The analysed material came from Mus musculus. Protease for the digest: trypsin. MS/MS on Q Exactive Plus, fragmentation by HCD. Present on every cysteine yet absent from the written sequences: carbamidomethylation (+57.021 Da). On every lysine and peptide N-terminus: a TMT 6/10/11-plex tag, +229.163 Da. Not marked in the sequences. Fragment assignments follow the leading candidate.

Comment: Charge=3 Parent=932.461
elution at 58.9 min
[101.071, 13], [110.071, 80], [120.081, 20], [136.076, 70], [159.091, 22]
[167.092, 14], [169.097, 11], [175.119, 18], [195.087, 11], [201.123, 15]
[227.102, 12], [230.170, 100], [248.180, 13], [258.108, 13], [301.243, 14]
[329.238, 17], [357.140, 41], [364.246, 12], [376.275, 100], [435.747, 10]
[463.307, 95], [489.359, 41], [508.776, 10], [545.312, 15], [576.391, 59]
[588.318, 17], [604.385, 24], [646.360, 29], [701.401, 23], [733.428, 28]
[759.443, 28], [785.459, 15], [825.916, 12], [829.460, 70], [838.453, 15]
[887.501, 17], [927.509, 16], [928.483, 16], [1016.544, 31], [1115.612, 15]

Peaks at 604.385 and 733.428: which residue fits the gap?
The residue matching the gap of 129.043 is glutamate (E), residue mass 129.043.

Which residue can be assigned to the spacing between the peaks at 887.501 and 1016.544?
Peak-to-peak difference 129.043; matches glutamate (E), residue mass 129.043.

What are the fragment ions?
{"y1 +K": 376.275, "y2 +L": 489.359, "y3 +D": 604.385, "y4 +E": 733.428, "y5++ +H": 435.747, "y6 +G": 927.509, "b1 +V": 329.238, "b3 +SE": 545.312, "b4 +T": 646.360, "b5 +L": 759.443, "b6 +Q": 887.501, "b7 +E": 1016.544, "b8 +V": 1115.612, "a1": 301.243, "int. GH-CO": 167.092, "int. GH": 195.087, "int. QE": 258.108, "imm. Q": 101.071, "imm. H": 110.071, "imm. Y": 136.076, "imm. W": 159.091, "whole tag": 230.170}

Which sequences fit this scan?
VSETLQEVYSSDWDGHEDLK - confident, 99%

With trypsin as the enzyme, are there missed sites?
No, none.

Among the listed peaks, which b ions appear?
b1, b3, b4, b5, b6, b7 and b8.

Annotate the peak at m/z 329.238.
The ion b1 gives the peak at m/z 329.238; it corresponds to the first residue (V), charge 1+.